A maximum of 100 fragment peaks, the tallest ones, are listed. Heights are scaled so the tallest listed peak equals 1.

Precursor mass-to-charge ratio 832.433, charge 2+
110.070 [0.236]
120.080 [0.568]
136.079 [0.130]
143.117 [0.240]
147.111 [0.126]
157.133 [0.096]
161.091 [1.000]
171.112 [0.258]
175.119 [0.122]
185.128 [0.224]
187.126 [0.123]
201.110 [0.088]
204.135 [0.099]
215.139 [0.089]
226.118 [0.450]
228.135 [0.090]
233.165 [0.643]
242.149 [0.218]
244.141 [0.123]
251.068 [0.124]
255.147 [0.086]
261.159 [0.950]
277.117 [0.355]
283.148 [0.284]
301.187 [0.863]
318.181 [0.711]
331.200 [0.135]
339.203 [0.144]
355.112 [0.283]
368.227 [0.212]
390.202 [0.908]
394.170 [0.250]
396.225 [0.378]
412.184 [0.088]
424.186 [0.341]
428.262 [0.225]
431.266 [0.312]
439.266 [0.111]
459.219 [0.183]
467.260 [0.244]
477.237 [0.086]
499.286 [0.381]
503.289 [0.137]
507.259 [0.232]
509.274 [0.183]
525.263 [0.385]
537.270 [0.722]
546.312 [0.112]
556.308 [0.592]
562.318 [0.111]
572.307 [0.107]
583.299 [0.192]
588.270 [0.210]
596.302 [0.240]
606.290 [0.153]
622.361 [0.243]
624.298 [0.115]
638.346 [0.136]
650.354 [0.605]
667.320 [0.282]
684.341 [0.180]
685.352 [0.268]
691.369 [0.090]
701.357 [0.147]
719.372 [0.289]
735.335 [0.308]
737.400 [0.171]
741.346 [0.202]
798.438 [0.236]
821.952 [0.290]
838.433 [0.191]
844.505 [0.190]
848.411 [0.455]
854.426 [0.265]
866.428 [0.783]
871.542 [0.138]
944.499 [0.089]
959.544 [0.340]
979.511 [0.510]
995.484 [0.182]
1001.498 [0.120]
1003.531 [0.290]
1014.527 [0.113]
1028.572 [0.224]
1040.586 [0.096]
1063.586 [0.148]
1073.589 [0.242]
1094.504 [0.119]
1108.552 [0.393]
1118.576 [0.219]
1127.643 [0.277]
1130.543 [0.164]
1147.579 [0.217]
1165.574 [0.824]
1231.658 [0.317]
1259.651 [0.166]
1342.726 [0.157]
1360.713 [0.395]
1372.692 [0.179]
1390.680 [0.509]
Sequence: IFEFLSEIEGPAGLAA (confidence 0.99)
Cleavages seen: 11 of 15
Source protein: F-BAR domain-containing protein (HPBE_LOCUS9834, A0A3P7ZEG5)
Protein positions: 312-327
Species: Heligmosomoides polygyrus
Termini: one end was not made by the enzyme
Labelled peaks: 120.080 -> immonium F, 143.117 -> internal GL-CO, 157.133 -> internal LA-CO, 161.091 -> y2, 171.112 -> internal GL, 185.128 -> internal LA, 226.118 -> internal GPA, 233.165 -> a2, 242.149 -> internal AGL, 261.159 -> b2, 277.117 -> internal FE, 331.200 -> y4, 339.203 -> internal PAGL, 390.202 -> b3, 424.186 -> internal FEF, 477.237 -> internal EFLS, 499.286 -> y6, 509.274 -> a4, 537.270 -> b4, 556.308 -> y7, 622.361 -> a5, 650.354 -> b5, 685.352 -> y8, 719.372 -> b6-H2O, 798.438 -> y9, 838.433 -> a7, 848.411 -> b7-H2O, 866.428 -> b7, 979.511 -> b8, 1108.552 -> b9, 1165.574 -> b10, 1390.680 -> b13

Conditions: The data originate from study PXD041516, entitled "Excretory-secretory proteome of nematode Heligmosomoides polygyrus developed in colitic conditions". The sample material stems from Heligmosomoides polygyrus bakeri. The study compares the excretory-secretory proteins of Heligmosomoides polygyrus bakeri fourth-stage larvae, males and females, that developed in mice with dextran sulphate sodium-induced colitis or in untreated control mice. Larvae were collected six days after infection, cultured by sex, and their secreted proteins identified by LC-MS/MS. Proteolytic enzyme: trypsin. Mass spectrometer: LTQ Orbitrap Elite.